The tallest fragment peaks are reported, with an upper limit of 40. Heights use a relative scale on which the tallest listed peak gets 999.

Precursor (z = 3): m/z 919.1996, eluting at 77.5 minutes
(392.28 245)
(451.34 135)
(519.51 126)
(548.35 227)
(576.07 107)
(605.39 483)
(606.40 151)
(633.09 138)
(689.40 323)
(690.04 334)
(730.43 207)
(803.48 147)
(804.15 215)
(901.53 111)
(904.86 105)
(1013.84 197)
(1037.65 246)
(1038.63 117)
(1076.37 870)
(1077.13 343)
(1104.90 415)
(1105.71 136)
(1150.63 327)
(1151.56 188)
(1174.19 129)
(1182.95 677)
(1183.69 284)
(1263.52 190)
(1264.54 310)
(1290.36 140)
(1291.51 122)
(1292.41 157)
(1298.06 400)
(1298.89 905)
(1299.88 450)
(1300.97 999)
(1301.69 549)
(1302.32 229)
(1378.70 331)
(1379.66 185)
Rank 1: (tmtpro)-SPQISMSDIDLNLK(tmtpro)GPK(tmtpro) (99%)
Mods: a TMTpro tag on the N-terminus, a TMTpro tag on K14 and a TMTpro tag on K17
Chemical formula: C103[13C]21H210N24[15N]6O36S
Calculated monoisotopic mass: 2754.5771 Da
Error: -0.1 ppm
Bond coverage: 10 of 16
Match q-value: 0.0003
Protein match: Neuroblast differentiation-associated protein AHNAK (AHNAK, Q09666)
Position in protein: 4516-4532
Peak assignments: 451.34 [y1+]; 548.35 [y2+]; 605.39 [y3+]; 1037.65 [y4+]; 519.51 [y4++]; 633.09 [y6++]; 689.40 [y7++]; 904.86 [y11++]; 1013.84 [y13++]; 1182.95 [y16++]; 392.28 [b1+]; 730.43 [b4+]; 1263.52 [b9+]; 1378.70 [b10+]; 690.04 [b10++]; 1076.37 [b14++]; 1104.90 [b15++]; 576.07 [b8++ or y5++]; 803.48 [y9++ or b12++]; 1150.63 [b8+ or y5+]; 606.40 [y3+ isotope]; 1038.63 [y4+ isotope]; 1379.66 [b10+ isotope]

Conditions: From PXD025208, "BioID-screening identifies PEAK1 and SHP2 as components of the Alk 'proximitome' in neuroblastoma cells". Sample source (organism): Homo sapiens. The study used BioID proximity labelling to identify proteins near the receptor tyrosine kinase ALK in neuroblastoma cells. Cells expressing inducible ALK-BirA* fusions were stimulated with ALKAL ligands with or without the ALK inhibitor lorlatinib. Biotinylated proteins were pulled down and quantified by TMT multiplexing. The sample: strain: neuroblastoma cell line expressing inducible ALK-BirA*; material: cells; extract: streptavidin pull-down of biotinylated proteins. Digestion was done with trypsin. Recorded with CID fragmentation (instrument: Orbitrap Fusion Lumos). Fragments were measured at unit resolution, so match them within 0.5 m/z.